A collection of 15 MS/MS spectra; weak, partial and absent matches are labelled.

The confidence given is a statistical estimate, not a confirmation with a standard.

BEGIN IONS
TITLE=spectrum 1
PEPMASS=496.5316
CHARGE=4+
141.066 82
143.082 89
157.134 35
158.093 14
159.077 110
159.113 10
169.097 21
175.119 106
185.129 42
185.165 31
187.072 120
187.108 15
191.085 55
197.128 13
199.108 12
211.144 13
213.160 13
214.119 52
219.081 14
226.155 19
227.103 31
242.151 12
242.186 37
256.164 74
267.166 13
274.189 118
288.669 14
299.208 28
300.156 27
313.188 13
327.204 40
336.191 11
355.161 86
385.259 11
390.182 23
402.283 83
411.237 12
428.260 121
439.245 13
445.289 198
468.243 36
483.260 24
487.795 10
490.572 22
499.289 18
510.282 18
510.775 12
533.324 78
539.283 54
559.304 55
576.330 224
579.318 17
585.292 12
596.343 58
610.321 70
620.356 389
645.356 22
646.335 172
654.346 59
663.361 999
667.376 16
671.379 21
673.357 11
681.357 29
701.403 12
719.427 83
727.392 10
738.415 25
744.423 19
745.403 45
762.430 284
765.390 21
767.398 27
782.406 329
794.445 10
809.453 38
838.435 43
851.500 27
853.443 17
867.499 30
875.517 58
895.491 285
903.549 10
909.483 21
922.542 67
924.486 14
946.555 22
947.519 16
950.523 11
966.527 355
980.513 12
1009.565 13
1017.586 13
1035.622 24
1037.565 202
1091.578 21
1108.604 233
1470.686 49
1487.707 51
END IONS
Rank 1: GELKPEQLAAALVSMK(+43.01)VR, probability 90%
Species: Enterobacter cloacae
Residues the ladder does not order: G1-E2, K4-E6
Marked peaks:
  143.082 internal AA
  157.134 internal LA-CO
  158.093 y1-NH3
  159.077 a2
  159.113 internal VS-CO
  169.097 internal VS-H2O
  175.119 y1
  185.129 internal LA
  185.165 internal LV-CO
  187.072 b2
  187.108 internal VS
  191.085 internal SM-CO
  199.108 internal PE-CO
  213.160 internal LV
  214.119 internal AAA
  219.081 internal SM
  226.155 internal KP
  227.103 internal PE
  242.151 internal QL
  242.186 internal LK
  256.164 internal LAA
  274.189 y2
  288.669 y4(2+)
  300.156 b3
  313.188 internal QLA
  327.204 internal LAAA
  355.161 internal PEQ
  390.182 internal SMK(+43.01)
  428.260 y3-NH3
  439.245 b8-H2O(2+)
  445.289 y3
  468.243 internal PEQL
  483.260 internal KPEQ
  510.282 b10-H2O(2+)
  510.775 b10-NH3(2+)
  539.283 internal PEQLA
  559.304 y4-NH3
  576.330 y4
  610.321 internal PEQLAA
  645.356 y5-H2O
  646.335 y5-NH3
  654.346 b6
  663.361 y5
  744.423 y6-H2O
  745.403 y6-NH3
  762.430 y6
  782.406 b7
  867.499 a8
  875.517 y7
  895.491 b8
  946.555 y8
  966.527 b9
  1009.565 a10
  1017.586 y9
  1037.565 b10
  1091.578 b11-NH3
  1108.604 b11

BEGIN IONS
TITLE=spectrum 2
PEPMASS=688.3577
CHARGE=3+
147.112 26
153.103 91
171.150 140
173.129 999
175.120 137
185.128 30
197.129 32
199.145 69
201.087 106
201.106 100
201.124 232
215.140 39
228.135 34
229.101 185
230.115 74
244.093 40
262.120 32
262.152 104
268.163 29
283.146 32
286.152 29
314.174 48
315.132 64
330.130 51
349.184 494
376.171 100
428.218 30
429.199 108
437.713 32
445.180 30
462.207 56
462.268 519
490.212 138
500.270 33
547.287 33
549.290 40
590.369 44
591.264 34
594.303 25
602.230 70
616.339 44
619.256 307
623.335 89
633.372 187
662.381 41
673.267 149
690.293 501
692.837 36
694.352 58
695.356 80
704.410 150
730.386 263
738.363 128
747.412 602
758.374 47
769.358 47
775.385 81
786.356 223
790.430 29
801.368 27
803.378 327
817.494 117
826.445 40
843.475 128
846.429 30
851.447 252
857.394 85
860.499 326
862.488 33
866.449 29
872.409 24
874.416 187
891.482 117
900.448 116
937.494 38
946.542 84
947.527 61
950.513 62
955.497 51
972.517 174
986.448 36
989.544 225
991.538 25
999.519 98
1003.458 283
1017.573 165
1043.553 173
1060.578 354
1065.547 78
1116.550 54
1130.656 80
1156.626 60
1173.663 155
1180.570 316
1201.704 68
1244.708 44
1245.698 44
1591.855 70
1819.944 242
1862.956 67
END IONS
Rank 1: TVPMFNEALAELNK(+43.01)ISSR, probability 90%
Species: Enterobacter cloacae
Residues the ladder does not order: T1-V2, P3-E7
Marked peaks:
  173.129 a2
  175.120 y1
  185.128 internal AL
  197.129 internal VP
  201.087 internal EA
  201.106 internal PM-CO
  201.124 b2
  228.135 internal LN
  229.101 internal PM
  244.093 internal NE
  262.120 internal FN
  262.152 y2
  286.152 internal NK(+43.01)
  314.174 internal EAL
  315.132 internal NEA
  349.184 y3
  376.171 internal PMF
  428.218 internal NEAL
  462.268 y4
  490.212 internal PMFN
  616.339 y5-NH3
  619.256 internal PMFNE
  633.372 y5
  690.293 internal PMFNEA
  730.386 y6-NH3
  747.412 y6
  801.368 b7-H2O
  843.475 y7-NH3
  860.499 y7
  972.517 y8-NH3
  989.544 y8
  1043.553 y9-NH3
  1060.578 y9
  1156.626 y10-NH3
  1173.663 y10
  1244.708 y11
  1862.956 y16

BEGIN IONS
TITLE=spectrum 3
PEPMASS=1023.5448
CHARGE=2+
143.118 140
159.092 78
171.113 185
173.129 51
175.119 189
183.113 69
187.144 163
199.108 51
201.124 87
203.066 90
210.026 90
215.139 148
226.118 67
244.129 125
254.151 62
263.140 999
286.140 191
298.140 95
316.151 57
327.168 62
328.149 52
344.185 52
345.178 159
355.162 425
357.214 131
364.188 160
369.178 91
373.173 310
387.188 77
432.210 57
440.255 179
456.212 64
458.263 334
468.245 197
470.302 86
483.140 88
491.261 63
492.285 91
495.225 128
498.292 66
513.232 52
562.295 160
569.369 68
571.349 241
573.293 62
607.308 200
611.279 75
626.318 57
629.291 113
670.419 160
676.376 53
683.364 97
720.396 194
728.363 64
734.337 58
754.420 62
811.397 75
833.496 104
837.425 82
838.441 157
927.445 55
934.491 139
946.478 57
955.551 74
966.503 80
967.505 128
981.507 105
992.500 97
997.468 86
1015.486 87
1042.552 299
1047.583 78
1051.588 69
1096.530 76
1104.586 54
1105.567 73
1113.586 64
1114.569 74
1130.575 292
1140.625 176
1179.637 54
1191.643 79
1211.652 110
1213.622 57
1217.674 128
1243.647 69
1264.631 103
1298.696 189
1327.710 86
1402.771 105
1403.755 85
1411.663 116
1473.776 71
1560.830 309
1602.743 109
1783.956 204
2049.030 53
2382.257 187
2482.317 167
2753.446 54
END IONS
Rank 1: AVDSISAGQDAVVILDKTPF, probability 99%
Species: Enterobacter cloacae
Residues the ladder does not order: A1-V2, G8-Q9, D10-A11, P19-F20
Marked peaks:
  143.118 a2
  171.113 b2
  263.140 y2
  286.140 b3
  298.140 internal DSI-H2O
  316.151 internal DSI
  345.178 a4
  355.162 b4-H2O
  357.214 internal LDK
  364.188 y3
  373.173 b4
  458.263 internal LDKT
  468.245 b5-H2O
  470.302 internal ILDK
  492.285 y4
  573.293 b6
  607.308 y5
  626.318 b7-H2O
  720.396 y6
  811.397 b9-H2O
  997.468 b11-H2O
  1015.486 b11
  1096.530 b12-H2O
  1213.622 b13
  1217.674 y11
  1327.710 y12-H2O
  1402.771 y13
  1473.776 y14
  1560.830 y15
  1783.956 b18

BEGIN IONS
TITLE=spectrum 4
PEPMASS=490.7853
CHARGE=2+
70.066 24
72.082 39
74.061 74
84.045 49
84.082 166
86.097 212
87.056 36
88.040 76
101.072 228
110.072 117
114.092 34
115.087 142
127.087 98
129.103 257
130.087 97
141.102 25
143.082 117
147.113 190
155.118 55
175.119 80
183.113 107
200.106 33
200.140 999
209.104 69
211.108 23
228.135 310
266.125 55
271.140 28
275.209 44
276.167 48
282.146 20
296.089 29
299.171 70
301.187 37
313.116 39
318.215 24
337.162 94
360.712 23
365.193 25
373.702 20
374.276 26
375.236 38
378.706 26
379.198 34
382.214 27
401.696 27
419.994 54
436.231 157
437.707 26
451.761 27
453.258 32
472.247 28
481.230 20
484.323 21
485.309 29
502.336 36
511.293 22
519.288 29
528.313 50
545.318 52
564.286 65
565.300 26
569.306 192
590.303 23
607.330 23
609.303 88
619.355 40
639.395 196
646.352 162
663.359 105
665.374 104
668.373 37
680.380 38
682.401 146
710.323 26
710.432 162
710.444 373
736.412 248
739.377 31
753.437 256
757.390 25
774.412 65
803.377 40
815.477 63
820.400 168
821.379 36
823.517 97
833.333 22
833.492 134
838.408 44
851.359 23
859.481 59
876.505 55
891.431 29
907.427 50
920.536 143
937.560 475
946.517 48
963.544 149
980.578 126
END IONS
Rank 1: NIAHQVK(+43.01)K, probability 90%
Residues the ladder does not order: N1-I2
Marked peaks:
  72.082 immonium V
  84.045 immonium Q-NH3
  84.082 immonium K-NH3
  86.097 immonium L/I
  87.056 a1
  101.072 immonium Q
  110.072 immonium H
  129.103 y1-H2O
  130.087 y1-NH3
  147.113 y1
  200.140 a2
  211.108 b2-NH3
  228.135 b2
  282.146 b3-NH3
  299.171 b3
  301.187 y2-NH3
  318.215 y2
  337.162 internal AHQ
  365.193 internal HQV
  436.231 b4
  528.313 y4-NH3
  564.286 b5
  663.359 b6
  665.374 y5-NH3
  682.401 y5
  736.412 y6-NH3
  753.437 y6

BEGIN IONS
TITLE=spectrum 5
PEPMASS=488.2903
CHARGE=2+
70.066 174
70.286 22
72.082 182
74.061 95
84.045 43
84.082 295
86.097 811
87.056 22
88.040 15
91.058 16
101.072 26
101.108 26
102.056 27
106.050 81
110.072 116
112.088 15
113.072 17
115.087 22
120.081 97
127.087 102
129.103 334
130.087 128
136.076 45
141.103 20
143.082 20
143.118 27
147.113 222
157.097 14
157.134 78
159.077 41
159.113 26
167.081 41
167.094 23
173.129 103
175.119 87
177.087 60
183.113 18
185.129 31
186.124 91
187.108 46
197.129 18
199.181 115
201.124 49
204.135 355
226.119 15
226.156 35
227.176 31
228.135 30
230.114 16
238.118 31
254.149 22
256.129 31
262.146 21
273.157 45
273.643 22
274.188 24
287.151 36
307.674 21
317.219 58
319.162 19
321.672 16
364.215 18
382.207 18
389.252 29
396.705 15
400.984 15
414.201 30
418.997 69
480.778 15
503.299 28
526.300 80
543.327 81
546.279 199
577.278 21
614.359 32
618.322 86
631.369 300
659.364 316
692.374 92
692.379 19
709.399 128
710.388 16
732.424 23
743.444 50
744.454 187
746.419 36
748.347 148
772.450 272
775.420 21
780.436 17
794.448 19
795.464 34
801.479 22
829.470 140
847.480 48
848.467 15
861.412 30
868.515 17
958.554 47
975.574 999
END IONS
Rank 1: FRQNLLGK, probability 60% or another sequence or form, probability 40%
Marked peaks:
  84.045 immonium Q-NH3
  84.082 immonium K-NH3
  86.097 immonium L/I
  87.056 immonium N
  101.072 immonium Q
  101.108 immonium K
  112.088 immonium R-NH3
  120.081 immonium F
  129.103 y1-H2O
  130.087 y1-NH3
  147.113 y1
  186.124 y2-H2O
  187.108 y2-NH3
  204.135 y2
  273.643 b4(2+)
  287.151 b2-NH3
  317.219 y3
  321.672 b5-NH3(2+)
  546.279 b4
  631.369 a5
  659.364 b5
  744.454 a6
  772.450 b6
  801.479 a7
  829.470 b7
  975.574 precursor

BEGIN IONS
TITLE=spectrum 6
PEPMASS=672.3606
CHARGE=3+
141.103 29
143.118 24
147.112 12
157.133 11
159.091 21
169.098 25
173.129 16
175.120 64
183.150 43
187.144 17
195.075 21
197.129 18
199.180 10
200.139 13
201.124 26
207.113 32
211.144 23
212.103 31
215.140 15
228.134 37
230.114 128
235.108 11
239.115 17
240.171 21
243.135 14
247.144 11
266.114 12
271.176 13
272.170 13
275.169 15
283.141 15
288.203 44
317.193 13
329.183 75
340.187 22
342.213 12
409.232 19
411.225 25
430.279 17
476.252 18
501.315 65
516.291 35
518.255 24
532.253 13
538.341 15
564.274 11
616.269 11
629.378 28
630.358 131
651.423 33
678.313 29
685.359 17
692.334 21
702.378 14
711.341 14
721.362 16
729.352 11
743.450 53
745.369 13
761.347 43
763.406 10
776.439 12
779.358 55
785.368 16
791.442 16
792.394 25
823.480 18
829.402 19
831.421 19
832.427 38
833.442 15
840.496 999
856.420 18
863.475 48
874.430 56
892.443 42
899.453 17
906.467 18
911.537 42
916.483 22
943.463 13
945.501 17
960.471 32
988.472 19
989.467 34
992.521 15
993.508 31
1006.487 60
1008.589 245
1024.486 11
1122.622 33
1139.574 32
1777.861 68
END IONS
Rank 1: TQVFTDSLNPAPLEALAAR isolated at M+1, probability 99%
Species: Enterobacter cloacae
Residues the ladder does not order: T1-Q2, T5-S7
Marked peaks:
  141.103 internal PA-CO
  169.098 internal PA
  173.129 internal SL-CO
  175.120 y1
  183.150 internal PL-CO
  200.139 internal QV-CO
  201.124 internal SL
  211.144 internal PL
  212.103 b2-H2O
  215.140 internal LE-CO
  228.134 internal QV
  230.114 b2
  243.135 internal LE
  247.144 internal VF
  283.141 internal NPA
  317.193 y3
  329.183 b3
  340.187 internal PLE
  411.225 internal APLE
  430.279 y4
  476.252 b4
  501.315 y5
  630.358 y6
  743.450 y7
  761.347 b7-H2O
  779.358 b7
  840.496 y8
  874.430 b8-H2O
  892.443 b8
  911.537 y9
  988.472 b9-H2O
  989.467 b9-NH3
  1006.487 b9
  1008.589 y10
  1122.622 y11

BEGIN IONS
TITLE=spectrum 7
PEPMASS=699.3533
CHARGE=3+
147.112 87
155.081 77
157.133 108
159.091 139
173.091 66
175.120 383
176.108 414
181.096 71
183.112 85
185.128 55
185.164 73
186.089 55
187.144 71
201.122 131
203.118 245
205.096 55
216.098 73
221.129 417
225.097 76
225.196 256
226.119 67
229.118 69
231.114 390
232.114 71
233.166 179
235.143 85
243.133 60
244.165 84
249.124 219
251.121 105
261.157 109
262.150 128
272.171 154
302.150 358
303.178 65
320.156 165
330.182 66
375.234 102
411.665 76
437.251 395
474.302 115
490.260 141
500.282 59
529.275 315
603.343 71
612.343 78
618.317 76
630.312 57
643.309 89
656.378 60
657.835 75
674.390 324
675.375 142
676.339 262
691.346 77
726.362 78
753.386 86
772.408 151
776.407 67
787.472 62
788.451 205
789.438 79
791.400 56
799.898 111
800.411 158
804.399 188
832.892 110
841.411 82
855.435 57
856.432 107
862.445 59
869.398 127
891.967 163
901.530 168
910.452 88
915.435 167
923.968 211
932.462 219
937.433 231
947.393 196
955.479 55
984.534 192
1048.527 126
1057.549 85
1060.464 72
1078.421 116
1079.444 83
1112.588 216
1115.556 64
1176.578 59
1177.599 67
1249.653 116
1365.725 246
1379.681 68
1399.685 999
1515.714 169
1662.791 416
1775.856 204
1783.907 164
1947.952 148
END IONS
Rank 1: FTALFDSHQM(+15.99)NIAELVSR isolated at M+1, probability 90%
Residues the ladder does not order: D6-Q9, M10-N11, L15-V16
Marked peaks:
  175.120 y1
  221.129 a2
  231.114 b2-H2O
  232.114 b2-H2O isotope
  249.124 b2
  262.150 y2
  302.150 b3-H2O
  320.156 b3
  474.302 y4
  603.343 y5
  656.378 y6-H2O
  674.390 y6
  787.472 y7
  915.435 y16-NH3(2+)
  923.968 y16(2+)
  1048.527 y9
  1249.653 y11-CH4SO
  1515.714 y13
  1662.791 y14
  1775.856 y15
  1947.952 y17

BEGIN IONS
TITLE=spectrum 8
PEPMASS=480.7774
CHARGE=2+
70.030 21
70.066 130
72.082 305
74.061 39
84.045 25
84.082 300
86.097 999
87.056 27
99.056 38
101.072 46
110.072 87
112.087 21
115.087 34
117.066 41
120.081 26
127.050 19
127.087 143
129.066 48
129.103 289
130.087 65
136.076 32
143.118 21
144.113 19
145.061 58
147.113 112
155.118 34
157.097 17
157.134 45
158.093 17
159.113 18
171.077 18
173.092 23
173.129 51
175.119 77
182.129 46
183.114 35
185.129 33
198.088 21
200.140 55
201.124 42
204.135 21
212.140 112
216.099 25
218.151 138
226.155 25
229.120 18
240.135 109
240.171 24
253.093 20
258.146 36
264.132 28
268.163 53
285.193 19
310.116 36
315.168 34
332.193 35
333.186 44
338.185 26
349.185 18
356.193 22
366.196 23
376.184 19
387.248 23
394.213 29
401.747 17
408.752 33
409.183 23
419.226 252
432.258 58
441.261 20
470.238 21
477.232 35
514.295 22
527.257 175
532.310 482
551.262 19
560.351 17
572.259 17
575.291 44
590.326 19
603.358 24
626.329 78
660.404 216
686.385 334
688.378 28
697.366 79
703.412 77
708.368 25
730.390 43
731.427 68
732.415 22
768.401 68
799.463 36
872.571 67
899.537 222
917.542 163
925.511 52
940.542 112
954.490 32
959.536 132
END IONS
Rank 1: GSIK(+43.01)LSNAK, probability 90%
Species: Enterobacter cloacae
Residues the ladder does not order: G1-S2
Marked peaks:
  84.082 immonium K-NH3
  86.097 immonium L/I
  87.056 immonium N
  117.066 a2
  127.050 b2-H2O
  129.103 y1-H2O
  130.087 y1-NH3
  145.061 b2
  147.113 y1
  200.140 y2-H2O
  201.124 y2-NH3
  218.151 y2
  240.135 b3-H2O
  258.146 b3
  315.168 y3-NH3
  332.193 y3
  408.752 y7(2+)
  419.226 y4
  514.295 y5-H2O
  532.310 y5
  686.385 y6-NH3
  703.412 y6
  799.463 y7-NH3

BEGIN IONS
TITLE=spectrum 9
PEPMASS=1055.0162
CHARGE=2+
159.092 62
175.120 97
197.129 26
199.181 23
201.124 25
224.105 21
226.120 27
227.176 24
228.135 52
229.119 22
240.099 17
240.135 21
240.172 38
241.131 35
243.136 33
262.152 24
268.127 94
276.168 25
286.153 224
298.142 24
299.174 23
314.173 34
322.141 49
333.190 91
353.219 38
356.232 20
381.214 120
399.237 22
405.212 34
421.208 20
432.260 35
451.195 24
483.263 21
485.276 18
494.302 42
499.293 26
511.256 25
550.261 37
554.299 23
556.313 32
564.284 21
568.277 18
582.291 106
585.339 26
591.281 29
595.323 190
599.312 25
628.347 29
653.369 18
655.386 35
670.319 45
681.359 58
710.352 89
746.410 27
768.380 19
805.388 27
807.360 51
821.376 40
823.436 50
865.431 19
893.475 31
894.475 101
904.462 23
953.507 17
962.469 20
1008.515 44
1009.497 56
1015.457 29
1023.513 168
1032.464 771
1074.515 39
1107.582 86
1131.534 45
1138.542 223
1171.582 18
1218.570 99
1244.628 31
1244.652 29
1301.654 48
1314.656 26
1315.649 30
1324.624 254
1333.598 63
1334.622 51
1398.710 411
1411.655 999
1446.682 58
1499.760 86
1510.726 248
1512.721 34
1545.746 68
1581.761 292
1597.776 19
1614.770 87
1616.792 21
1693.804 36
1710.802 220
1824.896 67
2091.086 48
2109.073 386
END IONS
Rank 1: GGK(+43.01)LEAVSWDEALDYVASR, probability 90%
Species: Enterobacter cloacae
Residues the ladder does not order: G1-K3
Marked peaks:
  159.092 immonium W
  175.120 y1
  201.124 internal LD-CO
  229.119 internal LD
  243.136 internal LE
  262.152 y2
  286.153 b3
  314.173 internal LEA
  333.190 y3
  399.237 b4
  421.208 internal YVAS
  432.260 y4
  485.276 internal K(+43.01)LEA
  511.256 b5-NH3
  582.291 b6-NH3
  595.323 y5
  599.312 b6
  681.359 b7-NH3
  710.352 y6
  823.436 y7
  894.475 y8
  1023.513 y9
  1138.542 y10
  1324.624 y11
  1411.655 y12
  1510.726 y13
  1581.761 y14
  1710.802 y15

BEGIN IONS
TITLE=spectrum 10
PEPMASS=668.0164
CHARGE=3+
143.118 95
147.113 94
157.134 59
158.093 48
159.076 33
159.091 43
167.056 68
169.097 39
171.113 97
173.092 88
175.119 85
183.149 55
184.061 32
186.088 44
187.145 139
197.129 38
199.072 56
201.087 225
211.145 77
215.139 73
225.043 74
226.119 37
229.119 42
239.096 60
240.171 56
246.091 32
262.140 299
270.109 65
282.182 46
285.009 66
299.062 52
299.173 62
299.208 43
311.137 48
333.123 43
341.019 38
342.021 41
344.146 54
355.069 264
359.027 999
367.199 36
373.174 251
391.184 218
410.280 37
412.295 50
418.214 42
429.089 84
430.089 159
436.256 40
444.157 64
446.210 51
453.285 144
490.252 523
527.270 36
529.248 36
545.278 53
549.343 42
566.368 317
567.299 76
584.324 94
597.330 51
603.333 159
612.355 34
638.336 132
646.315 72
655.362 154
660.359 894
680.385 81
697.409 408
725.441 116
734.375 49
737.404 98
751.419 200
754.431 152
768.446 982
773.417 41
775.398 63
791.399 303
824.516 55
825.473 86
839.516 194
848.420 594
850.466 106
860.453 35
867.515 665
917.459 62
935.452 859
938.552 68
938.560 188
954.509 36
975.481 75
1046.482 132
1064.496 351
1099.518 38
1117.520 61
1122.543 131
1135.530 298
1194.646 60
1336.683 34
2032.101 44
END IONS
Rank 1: IPLAK(+43.01)MAVAESGMGIVEDK, probability 90%
Residues the ladder does not order: I1-P2, L3-K5
Marked peaks:
  143.118 internal AV-CO
  147.113 y1
  171.113 internal AV
  173.092 internal AE-CO
  183.149 a2
  201.087 internal AE
  211.145 b2
  229.119 internal VE
  246.091 internal GMG
  262.140 y2
  282.182 internal PLA
  333.123 internal SGMG
  344.146 internal VED
  373.174 y3-H2O
  391.184 y3
  453.285 internal PLAK(+43.01)
  490.252 y4
  549.343 b5-NH3
  566.368 b5
  584.324 internal PLAK(+43.01)M
  603.333 y5
  655.362 internal PLAK(+43.01)MA
  660.359 y6
  680.385 b6-NH3
  697.409 b6
  751.419 b7-NH3
  768.446 b7
  791.399 y7
  839.516 a8
  848.420 y8
  867.515 b8
  935.452 y9
  938.552 b9
  1046.482 y10-H2O
  1064.496 y10
  1117.520 y11-H2O
  1135.530 y11

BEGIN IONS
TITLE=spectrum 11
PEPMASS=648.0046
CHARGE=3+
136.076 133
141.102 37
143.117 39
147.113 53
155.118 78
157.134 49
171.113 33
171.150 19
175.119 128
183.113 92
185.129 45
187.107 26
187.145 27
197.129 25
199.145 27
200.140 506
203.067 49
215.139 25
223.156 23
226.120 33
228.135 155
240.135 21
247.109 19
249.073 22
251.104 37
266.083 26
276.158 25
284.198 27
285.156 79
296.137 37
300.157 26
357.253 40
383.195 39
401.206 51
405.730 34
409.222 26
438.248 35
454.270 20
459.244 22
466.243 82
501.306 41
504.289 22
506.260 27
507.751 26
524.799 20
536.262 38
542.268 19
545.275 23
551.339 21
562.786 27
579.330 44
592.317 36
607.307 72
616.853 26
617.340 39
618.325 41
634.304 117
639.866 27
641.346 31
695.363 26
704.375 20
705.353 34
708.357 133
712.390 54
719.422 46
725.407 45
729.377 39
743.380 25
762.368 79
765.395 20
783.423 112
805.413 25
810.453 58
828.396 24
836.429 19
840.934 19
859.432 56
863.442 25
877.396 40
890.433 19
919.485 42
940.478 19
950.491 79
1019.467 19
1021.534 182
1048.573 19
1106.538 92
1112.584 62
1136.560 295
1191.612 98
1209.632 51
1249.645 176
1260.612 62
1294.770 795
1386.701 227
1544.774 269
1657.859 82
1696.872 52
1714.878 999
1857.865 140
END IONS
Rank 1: NIGISAHIDAGK(+57.02)TTTTER, probability 75% or another sequence or form, probability 25%
Marked peaks:
  143.117 internal IG-CO
  171.113 internal IG
  175.119 y1
  200.140 a2
  228.135 b2
  284.198 internal IGI
  285.156 b3
  296.137 internal SAH
  300.157 internal IDA
  409.222 internal ISAH
  506.260 y4
  607.307 y5
  708.357 y6
  729.377 y13(2+)
  950.491 y8
  1021.534 y9
  1136.560 y10
  1249.645 y11
  1386.701 y12
  1544.774 y14
  1657.859 y15
  1696.872 y16-H2O
  1714.878 y16

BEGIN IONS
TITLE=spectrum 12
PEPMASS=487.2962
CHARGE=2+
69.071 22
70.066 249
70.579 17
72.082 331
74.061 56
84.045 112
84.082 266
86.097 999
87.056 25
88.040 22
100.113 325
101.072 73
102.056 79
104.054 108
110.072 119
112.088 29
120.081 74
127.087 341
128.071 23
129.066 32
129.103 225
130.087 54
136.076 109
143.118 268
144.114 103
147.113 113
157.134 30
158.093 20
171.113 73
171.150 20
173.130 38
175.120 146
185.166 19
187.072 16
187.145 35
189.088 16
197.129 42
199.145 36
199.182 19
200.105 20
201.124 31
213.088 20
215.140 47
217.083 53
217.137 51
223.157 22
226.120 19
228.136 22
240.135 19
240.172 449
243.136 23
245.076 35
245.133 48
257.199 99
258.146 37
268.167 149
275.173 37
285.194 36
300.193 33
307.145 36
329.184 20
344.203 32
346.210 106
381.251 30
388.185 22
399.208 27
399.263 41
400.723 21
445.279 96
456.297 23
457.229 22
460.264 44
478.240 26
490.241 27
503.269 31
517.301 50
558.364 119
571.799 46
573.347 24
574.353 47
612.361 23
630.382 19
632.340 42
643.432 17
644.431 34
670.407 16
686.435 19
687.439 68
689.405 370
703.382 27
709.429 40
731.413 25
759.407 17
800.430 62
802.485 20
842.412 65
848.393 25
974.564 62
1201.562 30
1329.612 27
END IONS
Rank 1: K(+43.01)IMLVAQK, probability 90%
Residues the ladder does not order: none
Marked peaks:
  72.082 immonium V
  84.045 immonium Q-NH3
  84.082 immonium K-NH3
  86.097 immonium L/I
  101.072 immonium Q
  104.054 immonium M
  129.103 y1-H2O
  130.087 y1-NH3
  144.114 a1
  147.113 y1
  257.199 a2
  258.146 y2-NH3
  268.167 b2-NH3
  275.173 y2
  285.194 b2
  329.184 y3-NH3
  344.203 internal MLV
  346.210 y3
  399.208 b3-NH3
  445.279 y4
  558.364 y5
  689.405 y6
  802.485 y7

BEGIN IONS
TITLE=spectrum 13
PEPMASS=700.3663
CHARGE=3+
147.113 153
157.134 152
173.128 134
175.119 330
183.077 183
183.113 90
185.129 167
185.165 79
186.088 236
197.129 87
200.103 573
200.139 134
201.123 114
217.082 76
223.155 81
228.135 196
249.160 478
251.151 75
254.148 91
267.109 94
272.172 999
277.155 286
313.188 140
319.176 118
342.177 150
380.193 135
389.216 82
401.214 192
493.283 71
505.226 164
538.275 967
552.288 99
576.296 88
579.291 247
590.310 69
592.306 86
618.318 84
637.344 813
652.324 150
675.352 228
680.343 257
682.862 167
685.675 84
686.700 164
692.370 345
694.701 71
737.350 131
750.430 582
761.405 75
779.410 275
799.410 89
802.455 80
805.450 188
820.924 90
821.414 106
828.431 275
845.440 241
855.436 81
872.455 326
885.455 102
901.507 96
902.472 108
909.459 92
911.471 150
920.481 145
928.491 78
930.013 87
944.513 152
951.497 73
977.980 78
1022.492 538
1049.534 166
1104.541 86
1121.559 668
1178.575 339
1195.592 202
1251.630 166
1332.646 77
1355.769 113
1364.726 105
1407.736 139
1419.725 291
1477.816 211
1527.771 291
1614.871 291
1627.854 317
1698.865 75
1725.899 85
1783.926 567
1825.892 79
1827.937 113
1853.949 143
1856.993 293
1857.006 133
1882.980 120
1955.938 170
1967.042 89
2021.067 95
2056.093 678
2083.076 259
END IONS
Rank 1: AQLERILDEEKIVHEPR with an aluminium ion in place of three protons (+23.958 Da) (unlocalised), probability 90%
Species: Enterobacter cloacae
Marked peaks:
  175.119 y1
  183.077 b2-NH3
  200.103 b2
  272.172 y2
  313.188 b3
  319.176 y5(2+)
  401.214 y3
  538.275 y4
  637.344 y5
  682.862 y11(2+)
  694.701 precursor-NH3(3+)
  750.430 y6
  885.455 y14-NH3(2+)
  1251.630 y10
  1332.646 b11-NH3
  1364.726 y11
  1477.816 y12
  1698.865 b14
  1827.937 b15
  1882.980 y15-NH3

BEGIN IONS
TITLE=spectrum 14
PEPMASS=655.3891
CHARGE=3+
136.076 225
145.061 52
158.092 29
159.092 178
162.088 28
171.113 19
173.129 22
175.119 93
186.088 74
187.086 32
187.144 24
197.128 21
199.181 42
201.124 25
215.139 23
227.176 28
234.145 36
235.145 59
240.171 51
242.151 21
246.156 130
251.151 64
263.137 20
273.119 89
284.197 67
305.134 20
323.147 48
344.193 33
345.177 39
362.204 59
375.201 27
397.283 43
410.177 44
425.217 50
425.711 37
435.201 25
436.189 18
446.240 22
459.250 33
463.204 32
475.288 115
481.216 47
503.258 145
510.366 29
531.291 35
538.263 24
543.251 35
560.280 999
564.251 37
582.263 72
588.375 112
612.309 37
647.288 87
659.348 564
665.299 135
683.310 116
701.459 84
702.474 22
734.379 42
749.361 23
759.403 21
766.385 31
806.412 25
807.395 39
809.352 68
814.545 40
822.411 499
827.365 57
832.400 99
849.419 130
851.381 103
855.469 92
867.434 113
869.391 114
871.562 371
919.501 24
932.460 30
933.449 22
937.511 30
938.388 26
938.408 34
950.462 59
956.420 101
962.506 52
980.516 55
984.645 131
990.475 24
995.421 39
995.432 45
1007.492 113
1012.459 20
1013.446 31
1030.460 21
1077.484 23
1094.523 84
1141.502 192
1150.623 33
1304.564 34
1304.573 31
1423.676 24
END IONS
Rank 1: LHTGEGK(+43.01)TLIGLLLLQSK, probability 90%
Species: Enterobacter cloacae
Residues the ladder does not order: L1-H2, T3-E5, G6-K7, S17-K18
Marked peaks:
  234.145 y2
  251.151 b2
  284.197 internal LIG
  344.193 y3-H2O
  345.177 y3-NH3
  362.204 y3
  397.283 internal LIGL
  425.217 b8-H2O(2+)
  425.711 b8-NH3(2+)
  475.288 y4
  538.263 b5
  588.375 y5
  701.459 y6
  749.361 b7-NH3
  766.385 b7
  814.545 y7
  849.419 b8-H2O
  867.434 b8
  871.562 y8
  962.506 b9-H2O
  980.516 b9
  984.645 y9
  1150.623 b11

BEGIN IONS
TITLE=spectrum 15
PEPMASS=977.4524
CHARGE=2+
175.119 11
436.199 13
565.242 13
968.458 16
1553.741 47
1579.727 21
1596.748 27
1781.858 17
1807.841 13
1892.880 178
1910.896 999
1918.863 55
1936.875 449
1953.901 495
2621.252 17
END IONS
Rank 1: ELDREFGELK(+43.01)EETC(+57.02)R, probability 20% or (+43.01)-ELDREFGELKEETC(+57.02)R, probability 10% or another sequence or form, probability 70%
Too few site-determining ions to place the modification firmly.
Marked peaks for the leading candidate:
  175.119 y1
  436.199 y3
  565.242 y4
  968.458 precursor-H2O(2+)
  1579.727 y12-NH3
  1596.748 y12
  1807.841 y14-NH3
  1953.901 precursor

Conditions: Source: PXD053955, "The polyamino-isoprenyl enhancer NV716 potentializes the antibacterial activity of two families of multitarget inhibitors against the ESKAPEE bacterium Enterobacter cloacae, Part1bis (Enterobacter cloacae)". The biological source of the sample is Enterobacter cloacae. Proteins were proteolysed with trypsin. MS/MS acquired on Q Exactive Plus. Charge deconvolution was applied to those fragments whose charge was readable.